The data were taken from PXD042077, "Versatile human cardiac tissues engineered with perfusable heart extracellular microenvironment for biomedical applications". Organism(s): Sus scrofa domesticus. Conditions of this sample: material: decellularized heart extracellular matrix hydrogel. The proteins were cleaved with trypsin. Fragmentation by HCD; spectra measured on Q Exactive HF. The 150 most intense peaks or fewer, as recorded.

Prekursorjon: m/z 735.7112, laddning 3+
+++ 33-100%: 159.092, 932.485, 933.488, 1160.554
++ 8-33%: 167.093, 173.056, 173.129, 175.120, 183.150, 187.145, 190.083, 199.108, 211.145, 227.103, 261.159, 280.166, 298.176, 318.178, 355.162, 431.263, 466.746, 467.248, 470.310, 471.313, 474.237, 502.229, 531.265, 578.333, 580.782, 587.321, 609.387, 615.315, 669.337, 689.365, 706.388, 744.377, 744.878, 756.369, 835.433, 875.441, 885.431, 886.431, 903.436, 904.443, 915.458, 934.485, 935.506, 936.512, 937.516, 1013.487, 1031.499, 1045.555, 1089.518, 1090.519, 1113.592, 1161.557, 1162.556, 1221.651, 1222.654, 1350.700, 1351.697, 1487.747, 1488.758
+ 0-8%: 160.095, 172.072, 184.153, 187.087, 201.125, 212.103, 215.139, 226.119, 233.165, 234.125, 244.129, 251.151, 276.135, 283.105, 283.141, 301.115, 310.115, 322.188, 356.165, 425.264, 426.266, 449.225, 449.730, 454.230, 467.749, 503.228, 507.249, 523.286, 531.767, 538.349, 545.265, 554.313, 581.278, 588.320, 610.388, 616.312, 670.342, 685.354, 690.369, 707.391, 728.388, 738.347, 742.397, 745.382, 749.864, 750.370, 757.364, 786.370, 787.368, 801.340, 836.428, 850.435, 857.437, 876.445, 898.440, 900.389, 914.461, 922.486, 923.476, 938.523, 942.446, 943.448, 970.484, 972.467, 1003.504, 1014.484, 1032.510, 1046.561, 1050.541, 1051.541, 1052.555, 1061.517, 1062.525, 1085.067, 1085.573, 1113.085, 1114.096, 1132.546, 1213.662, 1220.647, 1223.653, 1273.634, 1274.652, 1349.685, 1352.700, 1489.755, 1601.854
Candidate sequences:
#1 FLVH(cam)DSFWALPEQFLGNK (prob. 45%)
#2 (cam)-FLVHDSFWALPEQFLGNK (prob. 15%)
Same sequence; the site is what is uncertain.
Measured neutral mass: 2204.112 Da
Fragment assignments, assuming the first: y3 (318.178), y4 (431.263), y5 (578.333), y6 (706.388), y7 (835.433), y8 (932.485), y8²⁺ (466.746), y9²⁺ (523.286), b2 (261.159), b4 (554.313), b5 (669.337), b6 (756.369), b7 (903.436), b8 (1089.518), b8²⁺ (545.265), b9 (1160.554), b9²⁺ (580.782), b10 (1273.634), b12²⁺ (750.370), y2-NH3 (244.129), y6-NH3 (689.365), y8-NH3 (915.458), b7-H2O (885.431), a2 (233.165), a7 (875.441), a8 (1061.517), GN internal (172.072), LP-CO internal (183.150), PE-CO internal (199.108), LP internal (211.145), PE internal (227.103), QF internal (276.135), H(cam)D internal (310.115), PEQ internal (355.162), PEQF internal (502.229), PEQFL internal (615.315), immonium W (159.092), immonium W iso1 (160.095), LP-CO internal iso1 (184.153), PEQ internal iso1 (356.165), y8²⁺ iso1 (467.248), y8²⁺ iso2 (467.749), PEQF internal iso1 (503.228), b9²⁺ iso1 (581.278), PEQFL internal iso1 (616.312), b5 iso1 (670.342), y6-NH3 iso1 (690.369), y6 iso1 (707.391), a7 iso1 (876.445), b7-H2O iso1 (886.431), b7 iso1 (904.443), y8 iso1 (933.488), y8 iso2 (934.485), a8 iso1 (1062.525), b8 iso1 (1090.519), b9 iso1 (1161.557), b9 iso2 (1162.556)